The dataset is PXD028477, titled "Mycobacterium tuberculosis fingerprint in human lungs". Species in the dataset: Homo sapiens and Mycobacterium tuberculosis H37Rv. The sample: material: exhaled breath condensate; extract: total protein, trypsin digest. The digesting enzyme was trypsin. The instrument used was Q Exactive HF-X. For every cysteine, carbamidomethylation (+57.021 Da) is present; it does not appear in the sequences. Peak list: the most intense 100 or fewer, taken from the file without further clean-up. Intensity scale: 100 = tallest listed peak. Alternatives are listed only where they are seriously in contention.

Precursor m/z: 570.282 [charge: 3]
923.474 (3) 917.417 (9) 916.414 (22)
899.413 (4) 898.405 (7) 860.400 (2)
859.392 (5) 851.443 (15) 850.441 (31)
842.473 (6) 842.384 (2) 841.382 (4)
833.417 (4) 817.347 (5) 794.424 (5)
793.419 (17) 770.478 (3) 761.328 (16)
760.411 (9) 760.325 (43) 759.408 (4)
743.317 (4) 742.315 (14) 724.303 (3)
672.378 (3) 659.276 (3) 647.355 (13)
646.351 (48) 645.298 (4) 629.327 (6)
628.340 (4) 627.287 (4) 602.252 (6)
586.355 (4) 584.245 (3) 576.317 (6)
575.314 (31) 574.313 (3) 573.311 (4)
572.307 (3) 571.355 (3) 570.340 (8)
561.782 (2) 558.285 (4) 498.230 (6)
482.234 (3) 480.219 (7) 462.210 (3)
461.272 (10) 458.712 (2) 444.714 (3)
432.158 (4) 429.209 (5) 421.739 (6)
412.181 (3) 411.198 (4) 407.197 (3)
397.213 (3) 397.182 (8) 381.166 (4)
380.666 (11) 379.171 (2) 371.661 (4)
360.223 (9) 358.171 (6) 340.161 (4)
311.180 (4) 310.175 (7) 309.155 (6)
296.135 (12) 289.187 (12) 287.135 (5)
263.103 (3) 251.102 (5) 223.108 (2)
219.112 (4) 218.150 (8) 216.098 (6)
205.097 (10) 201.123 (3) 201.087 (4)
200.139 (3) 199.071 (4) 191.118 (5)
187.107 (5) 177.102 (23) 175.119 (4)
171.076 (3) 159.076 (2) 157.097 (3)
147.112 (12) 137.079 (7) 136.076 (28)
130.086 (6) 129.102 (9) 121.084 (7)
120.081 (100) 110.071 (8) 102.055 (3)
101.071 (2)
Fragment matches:
110.071	immonium H
120.081	immonium F
121.084	immonium F 13C
129.102	y1-H2O
130.086	y1-NH3
147.112	y1
157.097	int. VG
159.076	b2
177.102	int. GF-CO
191.118	int. FA-CO
200.139	y2-H2O
201.123	y2-NH3
205.097	int. GF
216.098	int. NT
218.150	y2
219.112	int. FA
263.103	int. FD
287.135	int. ANT
289.187	y3
296.135	b3
340.161	int. HTT
358.171	int. ANTA
360.223	y4
371.661	b7-H2O^2
379.171	b4-H2O
380.666	b7^2
381.166	b7^2 13C
397.182	b4
397.213	y8^2
458.712	b9^2
461.272	y5
480.219	b5-H2O
498.230	b5
558.285	y6-NH3
575.314	y6
576.317	y6 13C
627.287	b6-H2O
628.340	y7-H2O
629.327	y7-NH3
645.298	b6
646.351	y7
647.355	y7 13C
742.315	b7-H2O
743.317	b7-H2O 13C
760.325	b7
761.328	b7 13C
793.419	y8
794.424	y8 13C
833.417	y9-NH3
841.382	b8-H2O
842.384	b8-H2O 13C
850.441	y9
851.443	y9 13C
859.392	b8
860.400	b8 13C
898.405	b9-H2O
899.413	b9-H2O 13C
916.414	b9
917.417	b9 13C
Proposed peptides:
1) TGHTTFDVGFANTAAAK (prob. 99%)
Formula: C75H113N21O25 | Theoretical neutral mass: 1707.8216 Da | Matched intensity: 77% | From protein: Citrate synthase 1 (gltA2, P9WPD5) | Location: 40-56